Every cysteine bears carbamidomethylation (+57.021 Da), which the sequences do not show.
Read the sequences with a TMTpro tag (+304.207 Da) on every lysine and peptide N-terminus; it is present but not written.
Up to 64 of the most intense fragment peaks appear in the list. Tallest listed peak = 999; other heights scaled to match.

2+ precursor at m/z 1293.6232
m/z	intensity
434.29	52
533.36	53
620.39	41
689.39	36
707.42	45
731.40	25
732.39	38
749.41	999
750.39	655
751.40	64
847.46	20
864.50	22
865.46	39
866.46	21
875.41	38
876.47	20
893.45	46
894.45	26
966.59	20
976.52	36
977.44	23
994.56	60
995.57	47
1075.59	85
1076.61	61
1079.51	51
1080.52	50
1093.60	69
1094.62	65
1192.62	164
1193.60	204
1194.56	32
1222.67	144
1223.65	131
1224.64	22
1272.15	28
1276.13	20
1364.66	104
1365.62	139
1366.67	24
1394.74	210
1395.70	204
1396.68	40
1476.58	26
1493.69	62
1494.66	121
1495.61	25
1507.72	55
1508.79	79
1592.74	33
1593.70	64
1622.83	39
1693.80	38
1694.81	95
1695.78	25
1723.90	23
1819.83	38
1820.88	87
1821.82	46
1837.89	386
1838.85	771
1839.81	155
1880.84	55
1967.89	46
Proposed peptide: EVSSWTVEGDINTDPWAGYR (99%)
Molecular formula: C109[13C]7H169N27[15N]2O38
Share of listed intensity explained: 56%
Backbone bonds with an ion: 12 of 19
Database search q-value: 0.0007
Source protein: Methionine aminopeptidase 1 (METAP1, P53582)
Position in protein: 63-82
Peaks accounted for:
y6	749.41
y7	864.50
y9	1079.51
y10	1192.62
y12	1364.66
y13	1493.69
y14	1592.74
y15	1693.80
b1	434.29
b2	533.36
b3	620.39
b4	707.42
b5	893.45
b6	994.56
b7	1093.60
b8	1222.67
b10	1394.74
b11	1507.72
b14	1837.89
y6-H2O	731.40
y6-NH3	732.39
y13-NH3	1476.58
b4-H2O	689.39
b5-H2O	875.41
b6-H2O	976.52
b7-H2O	1075.59
b14-H2O	1819.83
b14-NH3	1820.88
a5	865.46
a6	966.59
a13	1694.81
b5 M+1	894.45
b6-H2O M+1	977.44
b6 M+1	995.57
b8 M+1	1223.65
b10 M+1	1395.70
b14-NH3 M+1	1821.82

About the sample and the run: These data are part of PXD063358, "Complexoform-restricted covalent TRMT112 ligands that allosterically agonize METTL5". The biological material was derived from Homo sapiens. The enzyme used for digestion was trypsin. Fragmentation was carried out by CID. Fragment tolerance: 0.5 m/z.